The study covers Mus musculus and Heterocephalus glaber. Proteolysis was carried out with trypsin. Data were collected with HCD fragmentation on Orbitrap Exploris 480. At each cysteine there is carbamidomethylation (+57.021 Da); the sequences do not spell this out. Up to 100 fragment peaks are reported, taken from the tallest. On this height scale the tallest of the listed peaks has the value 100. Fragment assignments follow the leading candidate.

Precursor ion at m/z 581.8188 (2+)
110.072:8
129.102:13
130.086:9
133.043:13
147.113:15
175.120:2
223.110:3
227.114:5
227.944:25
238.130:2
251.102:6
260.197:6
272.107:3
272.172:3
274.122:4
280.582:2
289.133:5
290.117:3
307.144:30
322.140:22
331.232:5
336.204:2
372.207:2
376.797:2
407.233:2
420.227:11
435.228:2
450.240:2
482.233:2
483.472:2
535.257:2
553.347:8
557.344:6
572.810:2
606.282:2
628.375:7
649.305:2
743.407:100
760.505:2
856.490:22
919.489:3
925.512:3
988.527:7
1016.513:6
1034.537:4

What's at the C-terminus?
Lysine [K].

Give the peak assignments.
y_1+ at 147.11; y_2+ at 307.14; y_3+ at 420.23; y_4+ at 535.26; y_5+ at 606.28; y_8+ at 919.49; b_5+ at 557.34; b_6+ at 628.38; b_7+ at 743.41; b_7++ at 372.21; b_8+ at 856.49; b_9+ at 1016.51; y_1-H2O+ at 129.10; y_1-NH3+ at 130.09; y_2-H2O+ at 289.13; y_2-NH3+ at 290.12; b_2-NH3+ at 227.11; a_9+ at 988.53; prec-H2O++ at 572.81; int(IC) at 274.12; Imm-C(cam) at 133.04

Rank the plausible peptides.
SRLTVADICK
Conf.: near certain